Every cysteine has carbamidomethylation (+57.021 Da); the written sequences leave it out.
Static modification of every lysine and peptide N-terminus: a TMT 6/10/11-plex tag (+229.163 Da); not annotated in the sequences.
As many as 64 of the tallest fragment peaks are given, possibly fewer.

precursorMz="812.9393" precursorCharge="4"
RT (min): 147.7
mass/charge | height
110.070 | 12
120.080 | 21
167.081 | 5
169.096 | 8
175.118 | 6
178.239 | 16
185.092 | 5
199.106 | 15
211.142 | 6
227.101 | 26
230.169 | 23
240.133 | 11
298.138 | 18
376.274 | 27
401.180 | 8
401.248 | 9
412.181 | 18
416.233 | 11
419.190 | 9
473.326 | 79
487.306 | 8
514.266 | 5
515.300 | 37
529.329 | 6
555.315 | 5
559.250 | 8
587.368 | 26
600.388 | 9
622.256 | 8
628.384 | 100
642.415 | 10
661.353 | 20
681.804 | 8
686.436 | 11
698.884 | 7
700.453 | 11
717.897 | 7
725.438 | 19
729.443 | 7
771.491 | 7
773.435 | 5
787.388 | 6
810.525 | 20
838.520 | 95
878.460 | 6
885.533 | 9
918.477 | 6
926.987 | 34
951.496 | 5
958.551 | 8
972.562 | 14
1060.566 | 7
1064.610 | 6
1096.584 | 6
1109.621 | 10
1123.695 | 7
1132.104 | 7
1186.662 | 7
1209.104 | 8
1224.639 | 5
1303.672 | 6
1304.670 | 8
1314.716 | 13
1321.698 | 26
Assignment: GEVLPLPEANFPSFSLPDHSNALNPK
Match probability: 99%
Competing matches: nothing close
Mods: only the fixed ones
Monoisotopic mass: 3247.7283 Da
Precursor mass error: -0.1 ppm
Intensity explained: 80%
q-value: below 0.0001
Protein match: Histidine-rich glycoprotein (HRG, A0ABI7ZG80)
Protein positions: 502-527
Measured neutral mass: 3247.728 Da
Fragment ions: y1 at 376.274, y2 at 473.326, y3 at 587.368, y4 at 700.453, y5 at 771.491, y6 at 885.533, y7 at 972.562, y8 at 1109.621, y8++ at 555.315, y9 at 1224.639, y10 at 1321.698, y10++ at 661.353, y11++ at 717.897, y14++ at 878.460, y15++ at 926.987, b2 at 416.233, b3 at 515.300, b4 at 628.384, b5 at 725.438, b6 at 838.520, b8 at 1064.610, y10-NH3 at 1304.670, y15-NH3++ at 918.477, a3 at 487.306, a4 at 600.388, a6 at 810.525, int PS-H2O at 167.081, int PS at 185.092, int PE-CO at 199.106, int LP at 211.142, int PE at 227.101, int PEA at 298.138, int PEAN at 412.181, int PSFS at 419.190, int PEANF at 559.250, int PDHSNA at 622.256, immonium H at 110.070, immonium F at 120.080, cleaved tag at 230.169
Looks chimeric with: WLISTQLDQPAAVVVNPK, charge 3, m/z 813.15; its peaks: b2 at 529.329, b3 at 642.415, y4 at 686.436, b4 at 729.443, b6 at 958.551, y9 at 1123.695, b8 at 1186.662, b9 at 1314.716

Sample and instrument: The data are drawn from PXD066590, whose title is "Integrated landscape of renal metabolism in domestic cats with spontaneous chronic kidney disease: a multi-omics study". Organism: Felis catus. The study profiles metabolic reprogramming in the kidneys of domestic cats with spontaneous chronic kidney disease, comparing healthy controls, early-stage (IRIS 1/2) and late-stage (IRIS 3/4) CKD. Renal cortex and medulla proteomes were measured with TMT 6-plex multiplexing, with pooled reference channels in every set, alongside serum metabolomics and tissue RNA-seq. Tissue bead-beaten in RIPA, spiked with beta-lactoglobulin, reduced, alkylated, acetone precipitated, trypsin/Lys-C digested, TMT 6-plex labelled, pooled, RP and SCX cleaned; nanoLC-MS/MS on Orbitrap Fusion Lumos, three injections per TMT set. Enzyme: trypsin. The instrument was Orbitrap Fusion Lumos.